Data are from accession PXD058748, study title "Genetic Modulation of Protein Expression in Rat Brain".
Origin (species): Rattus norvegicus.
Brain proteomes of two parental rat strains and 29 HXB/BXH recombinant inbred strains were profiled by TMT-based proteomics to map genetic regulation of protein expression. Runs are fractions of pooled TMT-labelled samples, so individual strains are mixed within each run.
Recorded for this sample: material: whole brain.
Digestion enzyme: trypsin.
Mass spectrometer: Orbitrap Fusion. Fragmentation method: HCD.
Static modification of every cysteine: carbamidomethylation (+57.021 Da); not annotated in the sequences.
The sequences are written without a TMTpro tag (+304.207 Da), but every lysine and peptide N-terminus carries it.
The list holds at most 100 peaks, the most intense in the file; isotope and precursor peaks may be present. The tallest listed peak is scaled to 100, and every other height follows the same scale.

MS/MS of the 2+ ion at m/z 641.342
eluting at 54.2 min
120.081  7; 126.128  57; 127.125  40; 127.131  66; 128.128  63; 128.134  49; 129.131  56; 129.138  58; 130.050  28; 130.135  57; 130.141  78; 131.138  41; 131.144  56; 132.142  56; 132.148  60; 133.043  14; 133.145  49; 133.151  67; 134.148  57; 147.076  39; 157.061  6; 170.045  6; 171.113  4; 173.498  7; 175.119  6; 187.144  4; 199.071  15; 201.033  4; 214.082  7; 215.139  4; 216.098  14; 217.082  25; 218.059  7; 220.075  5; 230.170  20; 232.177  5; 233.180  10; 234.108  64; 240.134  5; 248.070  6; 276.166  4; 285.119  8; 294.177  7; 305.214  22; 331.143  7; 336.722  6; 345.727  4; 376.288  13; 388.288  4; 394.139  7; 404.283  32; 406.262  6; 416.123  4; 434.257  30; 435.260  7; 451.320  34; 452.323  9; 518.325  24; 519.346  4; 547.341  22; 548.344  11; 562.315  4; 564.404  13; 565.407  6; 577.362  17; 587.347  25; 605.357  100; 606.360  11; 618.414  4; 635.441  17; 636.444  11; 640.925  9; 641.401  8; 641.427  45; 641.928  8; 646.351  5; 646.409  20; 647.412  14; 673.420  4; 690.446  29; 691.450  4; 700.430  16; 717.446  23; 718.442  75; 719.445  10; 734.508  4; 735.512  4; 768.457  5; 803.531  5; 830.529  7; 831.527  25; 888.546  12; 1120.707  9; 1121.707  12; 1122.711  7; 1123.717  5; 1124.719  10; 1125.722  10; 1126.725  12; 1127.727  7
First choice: VNSILGCSQ
Conf.: confident
Mods: only the fixed ones
Matched intensity: 73%
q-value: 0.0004
Protein: Hemopexin (Hpx, P20059)
Location: 452-460
Observed mass: 1280.669 Da
Order taken from the database: none
Explained peaks: 605.357 = b3 | 130.141 = reporter ion | 718.442 = b4 | 133.151 = reporter ion | 127.131 = reporter ion | 234.108 = y2 | 128.128 = reporter ion | 132.148 = reporter ion | 129.138 = reporter ion | 130.135 = reporter ion | 126.128 = reporter ion | 134.148 = reporter ion | 131.144 = reporter ion | 132.142 = reporter ion | 129.131 = reporter ion | 133.145 = reporter ion | 128.134 = reporter ion | 131.138 = reporter ion | 127.125 = reporter ion | 147.076 = y1 | 404.283 = b1 | 690.446 = a4 | 217.082 = y2-NH3 | 587.347 = b3-H2O | 831.527 = b5 | 518.325 = b2 | 305.214 = cleaved tag | 577.362 = a3 | 700.430 = b4-H2O | 216.098 = y2-H2O | 133.043 = C(cam) immonium | 376.288 = a1 | 888.546 = b6 | 606.360 = b3 M+1 | 719.445 = b4 M+1 | 331.143 = int LGC | 394.139 = y3 | 218.059 = int GC | 248.070 = int CS | 220.075 = int CS-CO | 803.531 = a5 | 171.113 = int LG | 691.450 = a4 M+1